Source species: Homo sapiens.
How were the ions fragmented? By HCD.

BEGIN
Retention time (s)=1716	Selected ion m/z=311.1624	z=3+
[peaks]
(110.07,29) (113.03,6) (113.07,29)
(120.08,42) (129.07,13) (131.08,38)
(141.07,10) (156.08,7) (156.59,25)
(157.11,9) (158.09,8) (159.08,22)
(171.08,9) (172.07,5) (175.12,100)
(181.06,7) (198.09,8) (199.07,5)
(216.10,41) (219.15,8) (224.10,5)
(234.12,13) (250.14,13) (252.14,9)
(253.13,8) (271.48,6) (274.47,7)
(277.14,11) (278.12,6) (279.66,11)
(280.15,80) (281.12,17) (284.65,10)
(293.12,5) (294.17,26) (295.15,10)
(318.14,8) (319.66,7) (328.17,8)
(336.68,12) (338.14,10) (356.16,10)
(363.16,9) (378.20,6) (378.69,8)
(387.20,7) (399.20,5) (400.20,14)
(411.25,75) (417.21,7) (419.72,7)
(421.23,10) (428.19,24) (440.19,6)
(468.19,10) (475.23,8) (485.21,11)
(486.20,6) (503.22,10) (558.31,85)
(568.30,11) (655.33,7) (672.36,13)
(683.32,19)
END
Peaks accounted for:
y(1) +R 175.12
y(2)++ +H 156.59
y(3) +V 411.25
y(4) +F 558.31
y(4)++ 279.66
y(5) +N 672.36
y(5)++ 336.68
y(6)++ +T 387.20
b(2) +GT 159.08
y(1)-H2O 157.11
y(1)-NH3 158.09
y(2)-H2O 294.17
y(5)-NH3 655.33
y(5)-NH3++ 328.17
y(6)-H2O++ 378.20
y(6)-NH3++ 378.69
b(2)-H2O 141.07
b(4)-H2O 356.16
b(5)-H2O 503.22
a(2) 131.08
int TN-H2O 198.09
int TN 216.10
int TNF 363.16
immonium H 110.07
immonium F 120.08
Best hit: GTTNFVHR
Match confidence: firm, 99%
Close rivals: none in contention
Mods: none | Chemical formula: C40H62N14O12 | Mass error: -1.9 ppm | Backbone bonds with an ion: 6 of 7 | Neutral mass: 930.465 Da | Stretches of unproven order: G1-T2